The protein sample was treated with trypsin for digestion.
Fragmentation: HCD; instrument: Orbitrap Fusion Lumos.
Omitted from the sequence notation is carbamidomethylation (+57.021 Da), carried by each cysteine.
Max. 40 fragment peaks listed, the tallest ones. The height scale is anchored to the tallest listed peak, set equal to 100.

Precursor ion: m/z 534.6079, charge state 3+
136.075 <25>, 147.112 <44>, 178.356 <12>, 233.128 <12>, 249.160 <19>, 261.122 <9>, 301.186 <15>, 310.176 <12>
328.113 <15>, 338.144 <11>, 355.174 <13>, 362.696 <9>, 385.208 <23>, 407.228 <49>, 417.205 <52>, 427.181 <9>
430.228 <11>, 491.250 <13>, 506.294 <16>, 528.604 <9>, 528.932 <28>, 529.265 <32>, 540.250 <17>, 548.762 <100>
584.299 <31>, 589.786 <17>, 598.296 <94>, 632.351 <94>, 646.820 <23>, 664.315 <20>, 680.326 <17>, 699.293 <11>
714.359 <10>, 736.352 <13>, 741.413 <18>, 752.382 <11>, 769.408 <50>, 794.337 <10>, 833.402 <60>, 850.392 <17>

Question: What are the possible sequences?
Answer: {"RVYVNHPDDVPYK": 0.99}

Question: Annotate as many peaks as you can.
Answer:
136.075,Imm-Y
147.112,y1
233.128,int. PY-CO
261.122,int. PY
310.176,y2
328.113,int. PDD
385.208,b6^2
407.228,y3
417.205,y7^2
427.181,int. PDDV
491.250,b8^2
506.294,y4
528.604,parent-H2O^3
528.932,parent-NH3^3
529.265,parent-NH3^3 13C
540.250,b9-NH3^2
548.762,b9^2
589.786,b10-NH3^2
598.296,b10^2
632.351,b5
646.820,b11^2
736.352,y6
741.413,a6
752.382,b6-NH3
769.408,b6
833.402,y7

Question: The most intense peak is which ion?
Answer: The peak at m/z 548.762 comes from b9^2, that is, the first 9 residues (RVYVNHPDD), charge 2+.

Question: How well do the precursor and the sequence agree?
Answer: By calculation the m/z is 534.6072, which means an error of +1.3 ppm.

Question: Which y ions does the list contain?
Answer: y1, y2, y3, y4, y6 and y7.

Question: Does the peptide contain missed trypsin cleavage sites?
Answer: 1, on the C-terminal side of R1.